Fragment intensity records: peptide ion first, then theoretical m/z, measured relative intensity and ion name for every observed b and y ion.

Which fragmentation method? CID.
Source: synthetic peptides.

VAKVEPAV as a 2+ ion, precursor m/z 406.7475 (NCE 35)
[118.086,0.070] y1,[171.113,0.180] b2,[189.123,0.050] y2,[286.176,0.530] y3,[299.208,0.070] b3,[312.689,0.090] b6^2+,
[348.208,0.670] b7^2+,[357.213,0.050] y7^2+,[398.276,0.150] b4,[415.219,0.030] y4,[514.287,0.040] y5,[527.319,0.510] b5,
[624.372,0.080] b6,[642.382,0.540] y6,[695.409,1.000] b7,[713.419,0.190] y7

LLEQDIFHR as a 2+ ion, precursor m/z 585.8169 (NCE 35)
[175.119,0.185] y1,[227.175,0.308] b2,[312.178,0.385] y2,[344.182,0.031] y5^2+,[356.218,0.185] b3,[408.212,0.062] y6^2+,
[459.246,0.861] y3,[472.733,1.000] y7^2+,[484.277,0.138] b4,[498.761,0.169] b8^2+,[529.275,0.969] y8^2+,[572.330,0.800] y4,
[599.304,0.185] b5,[687.357,0.584] y5,[712.388,0.154] b6,[815.416,0.708] y6,[859.456,0.062] b7,[944.458,0.892] y7,
[996.515,0.261] b8

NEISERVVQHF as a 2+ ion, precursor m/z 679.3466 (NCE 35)
[244.093,0.100] b2,[303.145,0.320] y2,[357.177,0.100] b3,[365.180,0.020] b6^2+,[393.224,0.010] y6^2+,[414.714,0.200] b7^2+,
[431.204,0.050] y3,[444.209,0.020] b4,[464.248,0.010] b8^2+,[501.262,0.040] y8^2+,[528.278,0.030] b9^2+,[530.272,0.080] y4,
[557.804,0.300] y9^2+,[573.251,0.020] b5,[596.807,0.810] b10^2+,[622.325,0.030] y10^2+,[629.341,0.050] y5,[729.353,0.070] b6,
[785.442,0.090] y6,[828.421,0.120] b7,[914.484,0.050] y7,[927.489,0.500] b8,[1001.516,0.230] y8,[1055.548,1.000] b9,
[1114.600,0.080] y9

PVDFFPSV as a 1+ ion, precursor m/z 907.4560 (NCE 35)
[302.171,0.070] y3,[312.155,0.300] b3,[449.239,0.100] y4,[459.224,0.180] b4,[596.308,0.010] y5,[606.292,1.000] b5,
[703.345,0.060] b6,[790.377,0.080] b7

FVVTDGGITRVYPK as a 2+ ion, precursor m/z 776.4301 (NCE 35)
[244.166,0.180] y2,[247.144,0.100] b2,[346.213,0.060] b3,[407.229,0.080] y3,[447.260,0.030] b4,[495.790,0.170] y9^2+,
[506.297,0.060] y4,[523.785,0.080] b10^2+,[553.304,0.050] y10^2+,[562.287,0.110] b5,[573.319,0.090] b11^2+,[603.828,0.210] y11^2+,
[619.309,0.040] b6,[653.362,0.480] y12^2+,[654.851,0.120] b12^2+,[662.398,0.090] y5,[676.330,0.060] b7,[702.896,0.060] y13^2+,
[703.377,0.120] b13^2+,[763.446,0.120] y6,[789.414,0.010] b8,[876.530,0.060] y7,[890.462,0.010] b9,[933.552,0.090] y8,
[990.573,0.670] y9,[1046.563,0.090] b10,[1105.600,0.160] y10,[1145.631,0.270] b11,[1206.648,0.210] y11,[1305.716,0.110] y12,
[1308.695,1.000] b12,[1405.747,0.020] b13

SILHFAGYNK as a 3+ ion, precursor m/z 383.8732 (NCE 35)
[201.123,0.298] b2,[335.190,0.035] b6^2+,[350.177,0.018] y6^2+,[418.706,0.070] y7^2+,[475.248,1.000] y8^2+,[481.241,0.070] y4,
[531.790,0.053] y9^2+,[699.346,0.053] y6

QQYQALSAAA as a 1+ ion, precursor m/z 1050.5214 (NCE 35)
[420.188,0.010] b3,[548.246,0.030] b4,[619.283,0.030] b5,[631.341,0.060] y7,[732.367,0.200] b6,[794.404,0.050] y8,
[819.400,0.130] b7,[890.437,0.640] b8,[961.474,1.000] b9

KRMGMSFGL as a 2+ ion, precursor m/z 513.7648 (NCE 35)
[189.123,0.269] y2,[285.203,0.192] b2,[302.657,0.038] b5^2+,[336.192,0.231] y3,[346.173,0.038] b6^2+,[416.244,0.096] b3,
[419.707,0.808] b7^2+,[423.224,0.115] y4,[448.217,1.000] b8^2+,[473.265,0.115] b4,[554.264,0.058] y5,[604.306,0.500] b5,
[611.286,0.038] y6,[691.338,0.231] b6,[742.326,0.135] y7,[838.406,0.404] b7,[895.428,0.154] b8,[898.427,0.212] y8